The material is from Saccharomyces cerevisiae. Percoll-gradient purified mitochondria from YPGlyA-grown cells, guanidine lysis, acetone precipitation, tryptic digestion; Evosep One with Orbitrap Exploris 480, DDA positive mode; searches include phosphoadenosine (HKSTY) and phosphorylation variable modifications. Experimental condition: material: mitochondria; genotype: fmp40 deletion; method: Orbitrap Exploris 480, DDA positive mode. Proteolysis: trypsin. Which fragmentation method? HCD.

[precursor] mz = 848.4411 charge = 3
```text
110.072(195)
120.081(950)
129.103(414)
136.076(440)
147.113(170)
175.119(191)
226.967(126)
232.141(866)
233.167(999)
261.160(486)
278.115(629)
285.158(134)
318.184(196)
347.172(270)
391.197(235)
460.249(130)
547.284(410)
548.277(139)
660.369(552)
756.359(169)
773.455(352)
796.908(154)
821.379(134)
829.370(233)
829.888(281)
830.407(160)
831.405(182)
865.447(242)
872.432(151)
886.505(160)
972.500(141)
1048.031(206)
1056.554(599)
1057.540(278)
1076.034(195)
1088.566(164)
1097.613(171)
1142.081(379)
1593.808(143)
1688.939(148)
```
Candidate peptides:
#1 FLGNPATLHHEDNPNLLLSIN(+0.98)GR (99%)
Calculated monoisotopic mass: 2542.2928 Da
Precursor error: +3.4 ppm
Cleavages seen: 14 of 22
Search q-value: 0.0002
Precursor neutral mass: 2542.301 Da
Explained peaks: 110.072 [Imm-H]; 120.081 [Imm-F]; 175.119 [y1]; 232.141 [y2]; 233.167 [a2]; 261.160 [b2]; 285.158 [internal-LGN]; 318.184 [b3]; 347.172 [y3]; 460.249 [y4]; 547.284 [y5]; 660.369 [y6]; 773.455 [y7]; 796.908 [y14++]; 865.447 [y15++]; 972.500 [y17++]; 1048.031 [y19-NH3++]; 1056.554 [y19++]; 1088.566 [b10]; 1142.081 [y21++]